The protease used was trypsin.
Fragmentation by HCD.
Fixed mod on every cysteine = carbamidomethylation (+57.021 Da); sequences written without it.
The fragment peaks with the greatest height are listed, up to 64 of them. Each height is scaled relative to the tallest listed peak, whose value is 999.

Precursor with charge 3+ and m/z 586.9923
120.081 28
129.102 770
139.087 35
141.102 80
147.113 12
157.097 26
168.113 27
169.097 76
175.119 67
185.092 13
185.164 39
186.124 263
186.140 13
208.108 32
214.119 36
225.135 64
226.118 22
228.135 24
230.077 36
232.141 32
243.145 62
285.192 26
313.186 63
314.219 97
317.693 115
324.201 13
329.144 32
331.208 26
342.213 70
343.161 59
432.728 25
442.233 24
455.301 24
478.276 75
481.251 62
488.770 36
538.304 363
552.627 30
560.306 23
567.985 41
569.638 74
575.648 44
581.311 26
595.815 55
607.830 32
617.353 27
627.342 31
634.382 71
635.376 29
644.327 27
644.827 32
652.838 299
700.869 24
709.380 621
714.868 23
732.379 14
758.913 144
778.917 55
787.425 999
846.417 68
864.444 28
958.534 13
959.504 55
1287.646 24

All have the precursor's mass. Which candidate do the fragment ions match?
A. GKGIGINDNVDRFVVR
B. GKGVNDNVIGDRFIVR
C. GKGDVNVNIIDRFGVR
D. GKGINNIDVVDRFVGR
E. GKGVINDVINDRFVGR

E fits best. The b and y ion matches total 6 for A, 8 for B, 9 for C, 10 for D and 17 for E.

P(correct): 99%
Assigned peaks: [(120.081, "immonium F"), (129.102, "int(GV-CO)"), (157.097, "int(GV)"), (168.113, "b2-H2O"), (169.097, "b2-NH3"), (175.119, "y1"), (186.124, "b2"), (225.135, "b3-H2O"), (226.118, "b3-NH3"), (228.135, "int(IN)"), (230.077, "int(ND)"), (232.141, "y2"), (243.145, "b3"), (285.192, "int(KGV)"), (314.219, "a4"), (317.693, "y5++"), (324.201, "b4-H2O"), (329.144, "int(NDV)"), (331.208, "y3"), (342.213, "b4"), (343.161, "int(IND)"), (455.301, "b5"), (478.276, "y4"), (488.770, "y8++"), (538.304, "y9++"), (567.985, "y15+++"), (581.311, "prec-NH3+++"), (595.815, "y10++"), (617.353, "y5-NH3"), (634.382, "y5"), (644.327, "y11-NH3++"), (644.827, "y11-NH3++ 13C"), (652.838, "y11++"), (700.869, "y12-NH3++"), (709.380, "y12++"), (732.379, "y6-NH3"), (758.913, "y13++"), (778.917, "y14-NH3++"), (787.425, "y14++"), (846.417, "y7-NH3"), (959.504, "y8-NH3"), (1287.646, "y11-NH3")]